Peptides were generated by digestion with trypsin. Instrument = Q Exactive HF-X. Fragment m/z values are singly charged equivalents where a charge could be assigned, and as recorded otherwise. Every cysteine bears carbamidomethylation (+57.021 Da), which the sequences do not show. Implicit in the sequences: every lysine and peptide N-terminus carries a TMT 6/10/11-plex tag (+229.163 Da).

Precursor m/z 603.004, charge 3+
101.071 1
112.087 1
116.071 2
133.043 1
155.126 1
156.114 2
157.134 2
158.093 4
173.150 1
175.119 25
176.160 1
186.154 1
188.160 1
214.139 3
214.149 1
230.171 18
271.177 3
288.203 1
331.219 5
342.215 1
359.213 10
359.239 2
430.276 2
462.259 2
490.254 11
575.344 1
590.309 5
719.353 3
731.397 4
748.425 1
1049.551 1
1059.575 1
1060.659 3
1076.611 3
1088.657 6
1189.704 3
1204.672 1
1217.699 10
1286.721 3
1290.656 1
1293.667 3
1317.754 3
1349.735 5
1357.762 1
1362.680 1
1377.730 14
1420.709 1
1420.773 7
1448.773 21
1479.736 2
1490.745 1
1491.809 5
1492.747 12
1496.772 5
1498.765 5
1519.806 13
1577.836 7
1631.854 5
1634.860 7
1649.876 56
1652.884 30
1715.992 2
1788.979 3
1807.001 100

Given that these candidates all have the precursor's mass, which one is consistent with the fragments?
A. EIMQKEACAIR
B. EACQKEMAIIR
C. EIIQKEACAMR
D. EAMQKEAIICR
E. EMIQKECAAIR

The peptide is EMIQKECAAIR (E). b and y ion matches: 13 for A, 6 for B, 3 for C, 4 for D and 17 for E.

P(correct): 0.99
Ion assignments: y1 = 175.119, y2 = 288.203, y3 = 359.239, y4 = 430.276, y5 = 590.309, y6 = 719.353, y7 = 1076.611, y8 = 1204.672, y9 = 1317.754, b1 = 359.213, b2 = 490.254, b4 = 731.397, b5 = 1088.657, b6 = 1217.699, b7 = 1377.730, b8 = 1448.773, b9 = 1519.806, y1-NH3 = 158.093, y2-NH3 = 271.177, y3-NH3 = 342.215, y7-NH3 = 1059.575, a1 = 331.219, a2 = 462.259, a3 = 575.344, a5 = 1060.659, a6 = 1189.704, a7 = 1349.735, a8 = 1420.773, a9 = 1491.809, prec = 1807.001, immonium Q = 101.071, immonium R-NH3 = 112.087, immonium C(cam) = 133.043, cleaved tag = 230.171